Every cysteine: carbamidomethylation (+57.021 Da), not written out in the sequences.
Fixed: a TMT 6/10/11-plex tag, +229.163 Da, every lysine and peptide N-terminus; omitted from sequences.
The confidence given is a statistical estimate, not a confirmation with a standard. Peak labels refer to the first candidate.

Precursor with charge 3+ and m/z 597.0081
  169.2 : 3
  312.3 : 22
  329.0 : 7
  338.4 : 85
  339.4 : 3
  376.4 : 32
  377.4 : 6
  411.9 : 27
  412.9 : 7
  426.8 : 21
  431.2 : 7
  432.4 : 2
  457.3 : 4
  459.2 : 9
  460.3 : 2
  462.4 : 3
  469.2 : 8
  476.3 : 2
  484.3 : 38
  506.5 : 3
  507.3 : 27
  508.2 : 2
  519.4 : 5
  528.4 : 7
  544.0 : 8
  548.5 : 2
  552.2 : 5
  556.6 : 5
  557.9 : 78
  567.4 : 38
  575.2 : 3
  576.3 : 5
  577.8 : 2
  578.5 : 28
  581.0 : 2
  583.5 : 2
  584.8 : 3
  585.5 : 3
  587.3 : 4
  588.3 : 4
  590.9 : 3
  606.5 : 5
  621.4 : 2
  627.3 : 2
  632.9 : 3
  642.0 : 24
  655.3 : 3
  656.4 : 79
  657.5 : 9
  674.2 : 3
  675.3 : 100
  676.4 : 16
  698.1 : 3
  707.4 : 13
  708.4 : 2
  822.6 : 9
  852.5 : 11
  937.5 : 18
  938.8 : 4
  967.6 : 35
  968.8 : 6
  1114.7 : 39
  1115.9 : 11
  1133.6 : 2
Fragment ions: 376.4 is y1 +K, 507.3 is y2 +M, 578.5 is y3 +A, 675.3 is y4 +P, 338.4 is y4++, 822.6 is y5 +F, 411.9 is y5++, 937.5 is y6 +D, 469.2 is y6++, 1133.6 is y8 +PV, 567.4 is y8++, 457.3 is b2 +NL, 528.4 is b3 +A, 656.4 is b4 +Q, 852.5 is b6 +PV, 426.8 is b6++, 967.6 is b7 +D, 484.3 is b7++, 1114.7 is b8 +F, 557.9 is b8++, 606.5 is b9++ +P, 642.0 is b10++ +A, 707.4 is b11++ +M, 632.9 is b10-H2O++, 377.4 is y1 isotope, 508.2 is y2 isotope, 676.4 is y4 isotope, 968.8 is b7 isotope
Assignment: NLAQPVDFPAMK (confident)
Mods: only the fixed ones | Monoisotopic mass: 1788.0010 Da | Explained intensity: 82% | Cleavages seen: 9 of 11 | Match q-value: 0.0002 | Source protein: Palmitoyltransferase (PAPYR_3631, A0ABQ8UM32) | Protein's organism: Paratrimastix pyriformis | Measured neutral mass: 1788.002 Da | Order taken from the database: N1-L2, P5-V6

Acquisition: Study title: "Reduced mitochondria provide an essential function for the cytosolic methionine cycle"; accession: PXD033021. The sample comes from Paratrimastix pyriformis. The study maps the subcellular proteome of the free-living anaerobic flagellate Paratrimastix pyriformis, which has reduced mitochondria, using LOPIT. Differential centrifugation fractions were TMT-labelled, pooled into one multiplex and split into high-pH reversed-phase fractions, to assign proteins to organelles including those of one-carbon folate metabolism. Sample conditions: material: cells; tmt channels: differential centrifugation subcellular fractions (LOPIT). Protease used: trypsin. Data were collected with CID fragmentation on Orbitrap Fusion. Fragments were measured at unit resolution, so match them within 0.5 m/z.